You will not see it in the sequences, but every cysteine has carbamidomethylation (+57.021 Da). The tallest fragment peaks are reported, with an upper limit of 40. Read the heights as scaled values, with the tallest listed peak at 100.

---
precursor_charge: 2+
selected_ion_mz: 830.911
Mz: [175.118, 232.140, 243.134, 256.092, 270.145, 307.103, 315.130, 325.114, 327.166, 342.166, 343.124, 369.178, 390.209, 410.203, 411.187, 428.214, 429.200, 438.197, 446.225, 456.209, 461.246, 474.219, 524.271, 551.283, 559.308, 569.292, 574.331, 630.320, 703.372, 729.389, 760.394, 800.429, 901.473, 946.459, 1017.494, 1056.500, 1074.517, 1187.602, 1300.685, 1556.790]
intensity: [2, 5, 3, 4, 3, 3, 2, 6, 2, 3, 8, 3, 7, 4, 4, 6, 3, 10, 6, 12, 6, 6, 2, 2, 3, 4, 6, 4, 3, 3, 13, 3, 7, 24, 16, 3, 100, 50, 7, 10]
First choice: EGSSLLGADAGELAGTGR (99%)
PTMs: none
Elemental formula: C67H113N21O28
Calculated monoisotopic mass: 1659.8064 Da
Share of listed intensity explained: 78%
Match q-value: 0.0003
Source protein: 4-hydroxy-tetrahydrodipicolinate reductase (dapB, A0A7H8U939)
Taxon: Enterobacter cloacae
Order taken from the database: E1-S4, D9-A10, G15-T16
Fragment ions: 175.118 -> y(1), 232.140 -> y(2), 243.134 -> int EL, 256.092 -> b(3)-H2O, 315.130 -> int GADA, 343.124 -> b(4)-H2O, 390.209 -> y(4), 446.225 -> a(5), 456.209 -> b(5)-H2O, 461.246 -> y(5), 474.219 -> b(5), 569.292 -> b(6)-H2O, 574.331 -> y(6), 703.372 -> y(7), 760.394 -> y(8), 946.459 -> y(10), 1017.494 -> y(11), 1056.500 -> y(12)-H2O, 1074.517 -> y(12), 1187.602 -> y(13), 1300.685 -> y(14)

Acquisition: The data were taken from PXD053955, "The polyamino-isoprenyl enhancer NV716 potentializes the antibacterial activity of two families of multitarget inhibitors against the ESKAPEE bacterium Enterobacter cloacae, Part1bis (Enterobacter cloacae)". Source organism: Enterobacter cloacae. Sample conditions: strain: ATCC 23355; material: cell lysate; extract: streptavidin enrichment of click-labelled proteins. Digestion enzyme: trypsin. Run on Q Exactive Plus. Note that fragments of known charge are reported as if singly charged.